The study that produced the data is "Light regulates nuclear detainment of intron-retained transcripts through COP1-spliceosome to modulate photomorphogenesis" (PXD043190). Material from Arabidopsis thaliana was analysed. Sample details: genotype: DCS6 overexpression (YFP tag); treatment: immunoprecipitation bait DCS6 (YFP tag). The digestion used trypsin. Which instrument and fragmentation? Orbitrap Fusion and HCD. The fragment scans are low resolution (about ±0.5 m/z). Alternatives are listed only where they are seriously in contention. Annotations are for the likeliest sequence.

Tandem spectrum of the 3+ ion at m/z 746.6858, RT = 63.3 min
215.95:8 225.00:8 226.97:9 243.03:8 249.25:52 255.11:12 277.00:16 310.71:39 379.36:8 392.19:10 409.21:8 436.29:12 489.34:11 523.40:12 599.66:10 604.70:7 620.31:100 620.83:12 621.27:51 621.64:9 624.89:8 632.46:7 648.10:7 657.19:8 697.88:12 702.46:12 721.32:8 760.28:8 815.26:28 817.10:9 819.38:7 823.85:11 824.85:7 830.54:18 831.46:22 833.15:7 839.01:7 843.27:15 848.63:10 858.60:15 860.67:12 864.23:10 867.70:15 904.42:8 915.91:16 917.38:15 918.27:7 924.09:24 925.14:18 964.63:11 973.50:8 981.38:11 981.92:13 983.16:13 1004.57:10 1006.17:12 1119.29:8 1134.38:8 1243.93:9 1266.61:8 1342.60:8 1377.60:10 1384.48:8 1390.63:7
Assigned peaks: 620.31 y6 | 249.25 a2 | 310.71 y6(2+) | 924.09 y17(2+) | 830.54 y8 | 277.00 b2 | 867.70 y16(2+) | 858.60 b15(2+) or y16-18(2+) | 917.38 y9 | 981.92 y18(2+) | 436.29 y4 | 523.40 y5 | 702.46 y13(2+) | 823.85 y15(2+) | 392.19 b3 | 1004.57 y10 | 1266.61 y12 | 721.32 b6 | 624.89 y12-18(2+) | 379.36 y3 | 1390.63 b12-18 | 918.27 y9 iso1
Candidate sequences:
- YLDLSENHFDSSPIPSGFGR | 0.99
PTMs: none
Molecular formula: C100H144N26O33
Theoretical neutral mass: 2237.0389 Da
Intensity explained: 47%
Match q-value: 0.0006
Stretches of unproven order: Y1-L2, F9-D10, P13-I14, F18-R20